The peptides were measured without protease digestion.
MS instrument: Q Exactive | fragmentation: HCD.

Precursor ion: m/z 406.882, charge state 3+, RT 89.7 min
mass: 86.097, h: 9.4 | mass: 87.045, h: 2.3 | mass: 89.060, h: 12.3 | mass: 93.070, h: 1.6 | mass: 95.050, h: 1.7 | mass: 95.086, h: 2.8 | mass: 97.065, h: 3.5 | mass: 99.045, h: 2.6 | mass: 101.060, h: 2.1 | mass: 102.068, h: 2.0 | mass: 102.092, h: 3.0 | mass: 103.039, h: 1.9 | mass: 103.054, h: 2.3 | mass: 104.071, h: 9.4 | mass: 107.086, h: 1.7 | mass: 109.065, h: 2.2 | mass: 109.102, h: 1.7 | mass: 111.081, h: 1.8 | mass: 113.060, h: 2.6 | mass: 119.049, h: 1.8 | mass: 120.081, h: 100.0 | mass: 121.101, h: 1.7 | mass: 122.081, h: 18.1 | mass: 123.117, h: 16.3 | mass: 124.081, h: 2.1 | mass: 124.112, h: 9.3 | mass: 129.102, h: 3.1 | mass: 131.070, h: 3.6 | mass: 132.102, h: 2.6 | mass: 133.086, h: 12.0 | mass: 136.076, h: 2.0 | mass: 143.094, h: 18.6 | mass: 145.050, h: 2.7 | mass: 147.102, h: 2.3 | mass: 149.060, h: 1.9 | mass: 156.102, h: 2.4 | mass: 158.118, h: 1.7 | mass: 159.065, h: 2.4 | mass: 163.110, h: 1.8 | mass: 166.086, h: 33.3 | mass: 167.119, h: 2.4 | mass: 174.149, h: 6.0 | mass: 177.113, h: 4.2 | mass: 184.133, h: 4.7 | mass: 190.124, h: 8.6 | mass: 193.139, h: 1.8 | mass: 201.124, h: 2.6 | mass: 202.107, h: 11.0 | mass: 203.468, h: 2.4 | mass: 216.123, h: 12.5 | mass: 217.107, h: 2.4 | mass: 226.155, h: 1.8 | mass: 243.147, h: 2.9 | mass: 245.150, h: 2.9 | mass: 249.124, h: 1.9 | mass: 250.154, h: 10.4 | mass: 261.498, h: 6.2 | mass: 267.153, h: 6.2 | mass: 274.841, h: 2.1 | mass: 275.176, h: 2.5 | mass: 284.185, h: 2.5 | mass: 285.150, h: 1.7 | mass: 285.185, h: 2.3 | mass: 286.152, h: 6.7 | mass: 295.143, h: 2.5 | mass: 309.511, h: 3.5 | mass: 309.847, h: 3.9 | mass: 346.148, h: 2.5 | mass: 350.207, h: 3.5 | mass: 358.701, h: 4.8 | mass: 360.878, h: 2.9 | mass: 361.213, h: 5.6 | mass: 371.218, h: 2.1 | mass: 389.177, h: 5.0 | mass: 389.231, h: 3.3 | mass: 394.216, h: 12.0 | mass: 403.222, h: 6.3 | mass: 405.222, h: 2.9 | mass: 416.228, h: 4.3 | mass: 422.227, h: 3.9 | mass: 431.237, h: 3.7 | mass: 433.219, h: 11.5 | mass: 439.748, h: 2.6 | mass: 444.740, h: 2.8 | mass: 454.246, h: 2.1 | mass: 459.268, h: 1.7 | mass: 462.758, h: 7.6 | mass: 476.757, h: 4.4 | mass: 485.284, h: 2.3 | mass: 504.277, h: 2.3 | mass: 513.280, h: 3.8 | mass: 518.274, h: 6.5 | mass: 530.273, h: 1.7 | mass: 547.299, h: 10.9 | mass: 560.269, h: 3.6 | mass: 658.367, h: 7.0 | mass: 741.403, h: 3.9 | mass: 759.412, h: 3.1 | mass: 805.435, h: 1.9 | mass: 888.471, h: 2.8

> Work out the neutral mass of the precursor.
1217.624 Da; that is (m/z − 1.00728) times 3.

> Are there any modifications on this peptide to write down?
No, nothing to report.

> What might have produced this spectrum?
REFPKFFTF, probability 0.99

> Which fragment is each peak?
y1 = 166.086, b2 = 286.152, b3 = 433.219, b4 = 530.273, b5 = 658.367, b6 = 805.435, b6++ = 403.222, b7++ = 476.757, y2-H2O = 249.124, b6-H2O++ = 394.216, b8-H2O++ = 518.274, a3 = 405.222, immonium F = 120.081